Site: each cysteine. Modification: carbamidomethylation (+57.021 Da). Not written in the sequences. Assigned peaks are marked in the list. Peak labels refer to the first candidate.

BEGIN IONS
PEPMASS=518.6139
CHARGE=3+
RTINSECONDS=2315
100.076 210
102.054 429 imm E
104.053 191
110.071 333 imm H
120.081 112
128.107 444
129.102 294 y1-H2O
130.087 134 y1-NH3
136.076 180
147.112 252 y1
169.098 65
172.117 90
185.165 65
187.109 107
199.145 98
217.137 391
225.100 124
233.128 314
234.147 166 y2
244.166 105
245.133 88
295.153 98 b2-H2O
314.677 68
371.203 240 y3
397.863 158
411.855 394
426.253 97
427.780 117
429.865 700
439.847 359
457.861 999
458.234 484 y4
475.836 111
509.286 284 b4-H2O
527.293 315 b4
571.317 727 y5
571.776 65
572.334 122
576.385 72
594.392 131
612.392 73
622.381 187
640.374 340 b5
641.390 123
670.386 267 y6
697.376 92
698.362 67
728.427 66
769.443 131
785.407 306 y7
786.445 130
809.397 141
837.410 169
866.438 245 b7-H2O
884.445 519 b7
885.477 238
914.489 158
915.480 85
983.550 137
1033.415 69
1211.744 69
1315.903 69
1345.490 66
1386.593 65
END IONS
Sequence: [+42.0106]-NRITLEDVISHSK
Probability correct: 0.99
Alternative assignments: -
Mods: acetylation on the N-terminus
Source protein: Ras GTPase-activating-like protein IQGAP2 (IQGAP2, Q13576)
Residues: 838-850
Observed mass: 1552.820 Da
Order not fixed by the main ion series: N1-T4

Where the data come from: The sample was sourced from Homo sapiens. Digestion of the proteins employed trypsin. These are HCD spectra.